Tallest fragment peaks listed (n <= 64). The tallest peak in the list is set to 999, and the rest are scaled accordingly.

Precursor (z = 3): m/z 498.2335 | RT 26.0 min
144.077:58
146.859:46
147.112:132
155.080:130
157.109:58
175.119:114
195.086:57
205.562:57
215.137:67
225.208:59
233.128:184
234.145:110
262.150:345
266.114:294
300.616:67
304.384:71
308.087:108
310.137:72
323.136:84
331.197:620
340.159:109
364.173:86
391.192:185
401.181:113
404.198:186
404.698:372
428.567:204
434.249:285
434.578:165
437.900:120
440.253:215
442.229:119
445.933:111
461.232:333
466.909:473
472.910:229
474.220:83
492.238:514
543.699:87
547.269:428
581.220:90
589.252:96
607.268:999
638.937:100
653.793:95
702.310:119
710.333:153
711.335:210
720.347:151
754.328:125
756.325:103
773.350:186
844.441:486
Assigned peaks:
| m/z | ion |
|---|---|
| 157.11 | y1-18 |
| 175.12 | y1 |
| 262.15 | y2 |
| 340.16 | b3-17 |
| 391.19 | y3 |
| 474.22 | int(KSEE) |
| 492.24 | y4 |
| 589.25 | y5-18 |
| 607.27 | y5 |
| 702.31 | b6 |
| 720.35 | y6 |
| 756.33 | b7-17 |
| 773.35 | b7 |
Leading candidate: NNKSEEAIDTESR - 0.99
Chemical formula: C58H97N19O27 | Monoisotopic mass: 1491.6801 Da | Matched intensity: 30% | Bond coverage: 7 of 12 | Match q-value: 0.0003 | Protein's organism: Homo sapiens

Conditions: Taxonomy: Homo sapiens. The sample: strain: RPTEC/TERT1; material: renal proximal tubular epithelial cells; genotype: APEX2 only; extract: streptavidin enrichment of biotinylated proteins. Proteolysis was carried out with trypsin. The data come from Q Exactive.